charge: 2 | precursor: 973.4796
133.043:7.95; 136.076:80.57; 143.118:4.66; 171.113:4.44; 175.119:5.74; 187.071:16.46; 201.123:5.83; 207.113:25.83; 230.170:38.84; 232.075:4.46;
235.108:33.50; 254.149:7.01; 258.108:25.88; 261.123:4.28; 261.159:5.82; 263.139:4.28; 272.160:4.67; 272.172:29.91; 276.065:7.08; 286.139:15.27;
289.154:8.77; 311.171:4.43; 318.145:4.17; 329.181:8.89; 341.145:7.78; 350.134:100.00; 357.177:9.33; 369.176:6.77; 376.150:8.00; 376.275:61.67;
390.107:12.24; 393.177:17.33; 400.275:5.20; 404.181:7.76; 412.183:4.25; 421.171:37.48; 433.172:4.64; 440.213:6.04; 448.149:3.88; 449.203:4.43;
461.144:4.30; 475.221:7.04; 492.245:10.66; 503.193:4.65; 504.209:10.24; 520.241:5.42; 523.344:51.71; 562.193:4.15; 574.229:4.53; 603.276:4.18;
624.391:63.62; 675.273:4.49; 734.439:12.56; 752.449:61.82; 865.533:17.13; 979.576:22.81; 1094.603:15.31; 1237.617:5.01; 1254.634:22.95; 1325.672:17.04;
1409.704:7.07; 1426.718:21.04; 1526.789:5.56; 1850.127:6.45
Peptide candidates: {"YADAVTAC[Carbamidomethyl]DNIQTFK[TMT6plex]": "99%"}
PTMs: carbamidomethylation on C8 and a TMT 6/10/11-plex tag on K15 | Chemical formula: C82[13C]4H133N20[15N]O28S | Theoretical neutral mass: 1944.9454 Da | Cleavages seen: 13 of 14 | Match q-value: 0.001 | Neutral mass: 1944.945 Da | Residues the ladder does not order: Y1-A2
Annotation: 133.04 -> immonium C(cam), 136.08 -> immonium Y, 143.12 -> internal AV-CO, 171.11 -> internal AV, 187.07 -> internal AD, 201.12 -> internal VT, 207.11 -> a2, 230.17 -> whole tag, 232.08 -> internal AC[Carbamidomethyl], 235.11 -> b2, 254.15 -> internal AVT-H2O, 258.11 -> internal ADA, 272.16 -> internal AVT, 276.07 -> internal C[Carbamidomethyl]D, 286.14 -> internal DAV, 350.13 -> b3, 357.18 -> internal ADAV, 376.28 -> y1, 390.11 -> internal C[Carbamidomethyl]DN, 393.18 -> a4, 421.17 -> b4, 448.15 -> internal TAC[Carbamidomethyl]D, 461.14 -> internal AC[Carbamidomethyl]DN, 492.25 -> a5, 503.19 -> internal C[Carbamidomethyl]DNI, 520.24 -> b5, 523.34 -> y2, 603.28 -> b6-H2O, 624.39 -> y3, 734.44 -> y4-H2O, 752.45 -> y4, 865.53 -> y5, 979.58 -> y6, 1094.60 -> y7, 1237.62 -> y8-NH3, 1254.63 -> y8, 1325.67 -> y9, 1409.70 -> y10-NH3, 1426.72 -> y10

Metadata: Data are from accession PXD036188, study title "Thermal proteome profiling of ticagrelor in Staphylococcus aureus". Taxon: Staphylococcus aureus. Sample conditions: tmt mix: ticagrelor doses and temperatures (2D thermal proteome profiling). Protease used: trypsin. Run on Q Exactive.